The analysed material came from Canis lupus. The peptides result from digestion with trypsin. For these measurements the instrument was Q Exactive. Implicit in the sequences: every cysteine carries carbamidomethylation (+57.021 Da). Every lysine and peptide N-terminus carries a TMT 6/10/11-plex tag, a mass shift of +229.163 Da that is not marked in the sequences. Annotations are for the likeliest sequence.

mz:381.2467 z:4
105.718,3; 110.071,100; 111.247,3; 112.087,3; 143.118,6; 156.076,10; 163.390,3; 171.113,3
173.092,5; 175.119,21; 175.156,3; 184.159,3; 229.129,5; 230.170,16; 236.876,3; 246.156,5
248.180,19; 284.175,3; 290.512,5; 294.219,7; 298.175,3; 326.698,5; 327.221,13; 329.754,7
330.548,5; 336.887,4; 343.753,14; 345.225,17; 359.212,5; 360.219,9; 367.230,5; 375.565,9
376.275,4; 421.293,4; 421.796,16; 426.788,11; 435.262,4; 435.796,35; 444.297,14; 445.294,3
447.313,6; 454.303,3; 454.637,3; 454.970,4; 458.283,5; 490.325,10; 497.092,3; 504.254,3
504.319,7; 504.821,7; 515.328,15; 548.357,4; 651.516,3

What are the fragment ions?
* 110.071 = Imm-H
* 112.087 = Imm-R-NH3
* 143.118 = internal-AV-CO
* 171.113 = internal-AV
* 175.119 = y1
* 229.129 = y2-NH3
* 230.170 = tag ion
* 246.156 = y2
* 294.219 = b1^2
* 326.698 = y6^2
* 343.753 = b2^2
* 345.225 = y3
* 426.788 = b4-H2O^2
* 435.796 = b4^2
* 444.297 = y4
* 504.319 = b5^2
* 504.821 = b5^2 iso1
* 515.328 = y5

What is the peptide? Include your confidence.
KVPSHAVVAR, high

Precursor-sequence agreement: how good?
Error +1.3 ppm vs. calculated m/z 381.2462.

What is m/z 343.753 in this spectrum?
The peak at m/z 343.753 comes from b2^2, that is, the first 2 residues (KV), charge 2+.

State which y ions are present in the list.
y1, y2, y3, y4, y5 and y6.

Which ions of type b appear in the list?
b1, b2, b4 and b5.